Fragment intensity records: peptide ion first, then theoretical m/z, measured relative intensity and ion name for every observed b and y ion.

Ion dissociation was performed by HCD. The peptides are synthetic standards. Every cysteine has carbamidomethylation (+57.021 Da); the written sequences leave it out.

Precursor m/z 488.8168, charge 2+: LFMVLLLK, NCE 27
147.113	130	y1
260.197	70	y2
261.160	350	b2
373.281	50	y3
392.200	40	b3
486.365	80	y4
585.433	170	y5
604.353	50	b5
716.474	999	y6
863.542	440	y7

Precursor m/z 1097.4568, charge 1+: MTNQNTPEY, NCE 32
182.081	20	y1
233.095	260	b2
311.124	70	y2
347.138	280	b3
408.177	999	y3
475.197	380	b4
509.224	230	y4
589.240	190	b5
690.288	170	b6

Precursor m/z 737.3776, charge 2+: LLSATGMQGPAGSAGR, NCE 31
175.119	20	y1
227.175	260	b2
232.140	60	y2
303.178	60	y3
314.207	130	b3
390.210	70	y4
400.704	10	y9++
447.231	170	y5
466.224	20	y10++
486.292	20	b5
518.268	20	y6
545.259	70	y12++
615.321	390	y7
672.342	999	y8
800.401	559	y9
931.441	260	y10
988.463	719	y11
1089.511	480	y12
1160.548	160	y13
1247.580	470	y14

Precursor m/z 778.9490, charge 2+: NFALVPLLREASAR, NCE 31
175.119	515	y1
246.156	50	y2
262.119	444	b2
333.156	999	b3
404.225	363	y4
446.240	616	b4
506.799	282	y9++
533.268	71	y5
545.308	151	b5
556.333	61	y10++
612.875	71	y11++
648.393	61	y12++
721.928	30	y13++
1012.590	434	y9
1024.630	30	b9
1111.658	101	y10
1153.673	161	b10
1224.742	61	y11
1382.779	182	b13

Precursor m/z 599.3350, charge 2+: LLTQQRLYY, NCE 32
182.081	140	y1
227.175	230	b2
328.223	20	b3
345.145	100	y2
370.724	50	b6++
427.266	10	b7++
614.330	80	y4
740.441	120	b6
742.388	260	y5
853.525	100	b7
870.447	260	y6
971.495	999	y7
1016.589	50	b8
1084.579	140	y8

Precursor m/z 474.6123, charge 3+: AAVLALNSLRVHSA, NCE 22
143.081	200	b2
207.111	20	y4++
242.150	200	b3
314.146	20	y3
355.234	30	b4
426.271	30	b5
442.241	60	y8++
498.783	200	y9++
534.301	859	y10++
590.844	999	y11++
640.378	769	y12++
675.896	120	y13++
769.432	20	y7
883.474	20	y8

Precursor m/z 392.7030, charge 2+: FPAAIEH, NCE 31
156.077	999	y1
245.128	90	b2
285.119	450	y2
316.166	30	b3
319.169	889	y6++
387.203	20	b4
398.203	150	y3
469.241	370	y4
540.278	669	y5
637.330	140	y6

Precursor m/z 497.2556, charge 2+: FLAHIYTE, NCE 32
148.060	999	y1
249.108	679	y2
261.160	120	b2
412.171	40	y3
469.256	679	b4
582.340	619	b5
662.314	60	y5
733.352	190	y6
745.403	300	b6
846.436	140	y7

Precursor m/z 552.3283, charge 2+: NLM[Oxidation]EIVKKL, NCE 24
132.102	230	y1
228.134	529	b2
260.197	599	y2
375.170	310	b3
388.292	360	y3
438.765	420	y7++
486.781	999	b8++
487.360	150	y4
495.307	410	y8++
504.212	190	b4
617.296	360	b5
716.365	400	b6
729.487	290	y6
876.522	939	y7

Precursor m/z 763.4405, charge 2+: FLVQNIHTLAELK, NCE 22
147.113	170	y1
260.197	410	y2
261.160	430	b2
360.228	150	b3
389.239	100	y3
460.277	130	y4
488.287	70	b4
569.324	20	b10++
573.361	80	y5
583.830	330	y10++
602.330	80	b5
633.364	999	y11++
674.408	200	y6
689.906	130	y12++
690.388	130	b12++
715.414	160	b6
811.467	500	y7
852.473	150	b7
924.551	140	y8
953.520	60	b8
1038.594	330	y9
1066.604	80	b9
1137.641	100	b10
1166.653	290	y10
1265.721	160	y11
1266.684	380	b11
1379.768	130	b12

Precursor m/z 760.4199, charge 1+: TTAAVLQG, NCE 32
203.103	70	b2
204.098	180	y2
274.140	310	b3
317.182	280	y3
345.177	999	b4
416.250	200	y4
444.245	599	b5
557.329	80	b6

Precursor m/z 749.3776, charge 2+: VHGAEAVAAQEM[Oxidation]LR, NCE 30
175.119	40	y1
237.135	999	b2
288.203	20	y2
294.156	240	b3
365.193	160	b4
435.238	30	y3
494.236	150	b5
564.281	30	y4
565.273	270	b6
664.341	180	b7
692.340	70	y5
699.843	699	y13++
735.378	90	b8
763.377	140	y6
806.416	40	b9
834.414	280	y7
933.482	170	y8
934.474	60	b10
1004.519	160	y9
1063.517	20	b11
1133.562	140	y10
1204.599	90	y11
1261.620	629	y12